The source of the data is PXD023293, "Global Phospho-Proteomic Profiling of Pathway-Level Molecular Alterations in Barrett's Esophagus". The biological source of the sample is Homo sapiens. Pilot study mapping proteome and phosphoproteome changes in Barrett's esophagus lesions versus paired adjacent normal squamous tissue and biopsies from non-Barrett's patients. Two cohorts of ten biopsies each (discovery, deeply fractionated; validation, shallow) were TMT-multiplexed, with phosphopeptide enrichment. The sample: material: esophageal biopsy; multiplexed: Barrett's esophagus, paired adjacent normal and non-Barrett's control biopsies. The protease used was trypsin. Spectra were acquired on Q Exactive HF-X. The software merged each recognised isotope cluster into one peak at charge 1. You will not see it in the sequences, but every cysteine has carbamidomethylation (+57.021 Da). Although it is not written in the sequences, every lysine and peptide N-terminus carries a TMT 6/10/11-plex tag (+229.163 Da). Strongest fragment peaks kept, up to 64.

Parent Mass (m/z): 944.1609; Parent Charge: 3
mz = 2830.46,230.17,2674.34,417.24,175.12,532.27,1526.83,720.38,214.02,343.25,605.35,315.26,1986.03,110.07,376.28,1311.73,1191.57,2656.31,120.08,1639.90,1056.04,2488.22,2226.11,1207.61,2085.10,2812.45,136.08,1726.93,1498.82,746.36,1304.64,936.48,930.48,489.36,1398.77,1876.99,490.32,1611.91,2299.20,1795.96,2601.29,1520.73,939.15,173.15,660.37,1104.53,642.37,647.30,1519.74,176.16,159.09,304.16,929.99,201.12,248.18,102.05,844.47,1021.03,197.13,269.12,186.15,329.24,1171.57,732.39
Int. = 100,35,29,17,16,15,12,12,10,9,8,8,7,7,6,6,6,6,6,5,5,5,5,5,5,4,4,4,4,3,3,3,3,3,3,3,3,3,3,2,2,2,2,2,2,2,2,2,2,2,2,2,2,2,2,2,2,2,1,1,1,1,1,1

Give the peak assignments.
- 175.12: y1
- 304.16: y2
- 417.24: y3
- 532.27: y4
- 647.30: y5
- 746.36: y6
- 1104.53: y9
- 1191.57: y10
- 1304.64: y11
- 1519.74: y13
- 1876.99: y14
- 1056.04: y16^2
- 2226.11: y17
- 2488.22: y19
- 343.25: b1
- 490.32: b2
- 605.35: b3
- 720.38: b4
- 1311.73: b7
- 1398.77: b8
- 1526.83: b9
- 1639.90: b10
- 1726.93: b11
- 1986.03: b13
- 2085.10: b14
- 2299.20: b16
- 1207.61: b17^2
- 929.99: y14-H2O^2
- 930.48: y14-NH3^2
- 315.26: a1
- 1498.82: a9
- 1611.91: a10
- 2830.46: prec
- 201.12: internal LS
- 102.05: E immonium
- 120.08: F immonium
- 136.08: Y immonium
- 230.17: cleaved tag

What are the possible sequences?
IFDDAYKSQLSCVVVDDIER
Probability correct: 0.99
Runners-up: -

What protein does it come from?
Vesicle-fusing ATPase (NSF, P46459), residues 588 to 607.

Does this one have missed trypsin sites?
1 missed, following K7.